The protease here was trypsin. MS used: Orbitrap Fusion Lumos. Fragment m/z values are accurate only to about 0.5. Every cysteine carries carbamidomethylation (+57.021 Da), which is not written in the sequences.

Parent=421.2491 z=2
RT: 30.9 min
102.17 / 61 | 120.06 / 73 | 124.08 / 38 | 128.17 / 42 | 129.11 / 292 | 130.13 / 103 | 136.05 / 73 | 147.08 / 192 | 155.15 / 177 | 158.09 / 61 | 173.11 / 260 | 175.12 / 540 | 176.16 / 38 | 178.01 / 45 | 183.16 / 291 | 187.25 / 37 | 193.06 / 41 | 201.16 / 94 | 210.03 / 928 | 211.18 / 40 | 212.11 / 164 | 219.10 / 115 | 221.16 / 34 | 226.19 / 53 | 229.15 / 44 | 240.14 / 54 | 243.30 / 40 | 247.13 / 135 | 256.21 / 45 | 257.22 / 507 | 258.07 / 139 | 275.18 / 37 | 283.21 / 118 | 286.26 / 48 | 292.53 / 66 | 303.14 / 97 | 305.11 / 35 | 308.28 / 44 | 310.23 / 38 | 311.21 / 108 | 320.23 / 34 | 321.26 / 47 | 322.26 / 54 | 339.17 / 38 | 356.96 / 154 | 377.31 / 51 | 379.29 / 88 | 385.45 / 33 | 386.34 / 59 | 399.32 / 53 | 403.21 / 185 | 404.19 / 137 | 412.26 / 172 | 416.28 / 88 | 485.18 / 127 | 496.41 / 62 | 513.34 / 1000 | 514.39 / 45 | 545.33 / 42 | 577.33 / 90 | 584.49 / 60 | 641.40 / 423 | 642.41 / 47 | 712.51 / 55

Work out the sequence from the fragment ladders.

Taking the precursor at m/z 421.2491 with its charge of 2+, we get a neutral mass of 840.484 Da.

y series, read from the C-terminus, beginning at water plus a proton (19.018):
y1 175.12: +156.10 = R
y2 303.14: +128.02 = K/Q
y3 416.28: +113.14 = L/I
y4 513.34: +97.06 = P
y 641.40: +128.06 = a gap that could be K/Q, or A + G
y 712.51: +71.11 = A
From the last y ion to the intact peptide (MH+): 128.98 = E

Series: b; read from: N-terminus; start: a proton (1.007):
b2 201.16: +200.15 = a gap that could be A + E, or L/I + S, or T + V
b3 258.07: +56.91 = G

Joining the ladders at b 258.07 and y 513.34: 71.09 = A

The match is EAGAPIKR (calculated mass 840.482 Da). The ladders do not distinguish L from I or K from Q.

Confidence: high
Peak identities:
m/z 158.09: y1-NH3
m/z 173.11: a2
m/z 175.12: y1
m/z 183.16: b2-H2O
m/z 201.16: b2
m/z 240.14: b3-H2O
m/z 257.22: y4++
m/z 258.07: b3
m/z 286.26: y2-NH3
m/z 303.14: y2
m/z 311.21: b4-H2O
m/z 356.96: y7++
m/z 399.32: y3-NH3
m/z 412.26: prec-H2O++
m/z 416.28: y3
m/z 496.41: y4-NH3
m/z 513.34: y4
m/z 514.39: y4 13C
m/z 641.40: y6
m/z 642.41: y6 13C
m/z 712.51: y7